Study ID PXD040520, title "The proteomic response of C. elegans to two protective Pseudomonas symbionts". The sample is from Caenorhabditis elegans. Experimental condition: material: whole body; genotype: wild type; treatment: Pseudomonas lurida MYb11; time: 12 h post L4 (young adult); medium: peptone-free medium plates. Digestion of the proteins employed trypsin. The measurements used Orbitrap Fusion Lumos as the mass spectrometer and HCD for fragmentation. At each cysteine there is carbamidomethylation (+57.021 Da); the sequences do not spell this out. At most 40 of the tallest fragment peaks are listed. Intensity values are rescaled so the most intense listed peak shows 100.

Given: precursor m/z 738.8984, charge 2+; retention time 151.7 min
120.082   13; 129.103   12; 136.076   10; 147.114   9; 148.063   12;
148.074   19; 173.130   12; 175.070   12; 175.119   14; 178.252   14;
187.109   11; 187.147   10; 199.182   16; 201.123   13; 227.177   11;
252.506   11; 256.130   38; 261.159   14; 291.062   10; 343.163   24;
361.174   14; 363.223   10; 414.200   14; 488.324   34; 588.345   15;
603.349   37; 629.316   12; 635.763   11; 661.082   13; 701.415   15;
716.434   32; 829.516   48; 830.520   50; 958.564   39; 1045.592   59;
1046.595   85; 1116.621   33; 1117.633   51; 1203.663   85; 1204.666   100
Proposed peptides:
#1 SSVSASELLDSLLR: 0.99
PTMs: none; Calculated monoisotopic mass: 1475.7831 Da; Intensity explained: 67%; Backbone bonds with an ion: 10 of 13; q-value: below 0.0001; From protein: B3/B4 tRNA-binding domain-containing protein (CELE_Y54E10A.6, Q9N3F2); Taxon: Caenorhabditis elegans; Neutral mass: 1475.782 Da; Stretches of unproven order: S11-L13
Fragment assignments:
120.082   13 = unassigned; 129.103   12 = unassigned; 136.076   10 = unassigned; 147.114   9 = unassigned; 148.063   12 = unassigned;
148.074   19 = unassigned; 173.130   12 = int(SL-CO); 175.070   12 = b2; 175.119   14 = y1; 178.252   14 = unassigned;
187.109   11 = int(SV); 187.147   10 = unassigned; 199.182   16 = int(LL-CO); 201.123   13 = int(SL); 227.177   11 = int(LL);
252.506   11 = unassigned; 256.130   38 = b3-H2O; 261.159   14 = unassigned; 291.062   10 = unassigned; 343.163   24 = b4-H2O;
361.174   14 = b4; 363.223   10 = unassigned; 414.200   14 = b5-H2O; 488.324   34 = y4; 588.345   15 = unassigned;
603.349   37 = y5; 629.316   12 = unassigned; 635.763   11 = unassigned; 661.082   13 = unassigned; 701.415   15 = unassigned;
716.434   32 = y6; 829.516   48 = y7; 830.520   50 = y7 M+1; 958.564   39 = y8; 1045.592   59 = y9;
1046.595   85 = unassigned; 1116.621   33 = y10; 1117.633   51 = unassigned; 1203.663   85 = y11; 1204.666   100 = y11 M+1